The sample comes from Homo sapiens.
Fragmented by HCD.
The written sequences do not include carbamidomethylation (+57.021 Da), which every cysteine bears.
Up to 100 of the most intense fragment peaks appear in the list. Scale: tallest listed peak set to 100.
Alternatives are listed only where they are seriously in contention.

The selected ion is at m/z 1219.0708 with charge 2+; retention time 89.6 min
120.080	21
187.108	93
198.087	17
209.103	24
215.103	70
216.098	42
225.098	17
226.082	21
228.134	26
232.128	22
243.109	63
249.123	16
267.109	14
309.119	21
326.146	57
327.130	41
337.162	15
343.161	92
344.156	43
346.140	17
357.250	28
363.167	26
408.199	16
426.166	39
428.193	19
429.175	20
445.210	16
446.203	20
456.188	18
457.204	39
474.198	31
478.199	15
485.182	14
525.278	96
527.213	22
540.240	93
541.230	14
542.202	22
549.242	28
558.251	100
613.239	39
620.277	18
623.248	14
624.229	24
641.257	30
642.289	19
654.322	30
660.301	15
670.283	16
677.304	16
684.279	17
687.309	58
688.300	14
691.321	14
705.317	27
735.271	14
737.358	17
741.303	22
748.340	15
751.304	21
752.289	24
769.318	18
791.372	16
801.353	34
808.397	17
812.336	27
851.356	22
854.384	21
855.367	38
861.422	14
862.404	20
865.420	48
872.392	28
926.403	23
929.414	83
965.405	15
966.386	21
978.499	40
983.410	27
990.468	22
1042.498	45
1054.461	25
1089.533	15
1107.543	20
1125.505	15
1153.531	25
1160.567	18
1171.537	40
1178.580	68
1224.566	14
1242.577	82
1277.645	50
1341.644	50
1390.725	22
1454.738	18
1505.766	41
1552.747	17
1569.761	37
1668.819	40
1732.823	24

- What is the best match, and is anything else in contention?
  DVQNTFYDIVAELGAM(ox)EHAQAV
Match probability: 99%

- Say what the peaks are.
  imm(F) 120.08, a2 187.11, int(NT-18) 198.09, int(HA) 209.10, b2 215.10, int(NT) 216.10, int(VQ) 228.13, int(QN) 243.11, int(TF) 249.12, int(EH) 267.11, int(QNT-18) 326.15, int(HAQ) 337.16, b3 343.16, int(QNT) 344.16, int(NTF) 363.17, int(HAQA) 408.20, int(FYD) 426.17, b4 457.20, int(AM(ox)EH) 485.18, y5 525.28, int(TFYD) 527.21, b5-18 540.24, b5-17 541.23, b5 558.25, y6 654.32, b6-18 687.31, b6 705.32, y7-64 737.36, y7 801.35, y8-64 808.40, b7-17 851.36, y8-18 854.38, y8-17 855.37, y9-64 865.42, y8 872.39, y9 929.41, b8-18 965.41, b8-17 966.39, y10-64 978.50, b8 983.41, y10 1042.50, y11-64 1107.54, y11-18 1153.53, y11 1171.54, y12-64 1178.58, y12-18 1224.57, y12 1242.58, y13-64 1277.65, y13 1341.64, y14-64 1390.73, y14 1454.74, y15-64 1505.77, y15 1569.76, y16-64 1668.82, y16 1732.82

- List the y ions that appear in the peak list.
  y5, y6, y7, y8, y9, y10, y11, y12, y13, y14, y15 and y16.

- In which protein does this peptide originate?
  NADPH--cytochrome P450 reductase (POR, P16435), residues 638 to 659.

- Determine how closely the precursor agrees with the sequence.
  The calculated m/z equals 1219.0706; accordingly, the error equals +0.1 ppm.

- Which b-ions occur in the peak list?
  b2, b3, b4, b5, b6 and b8.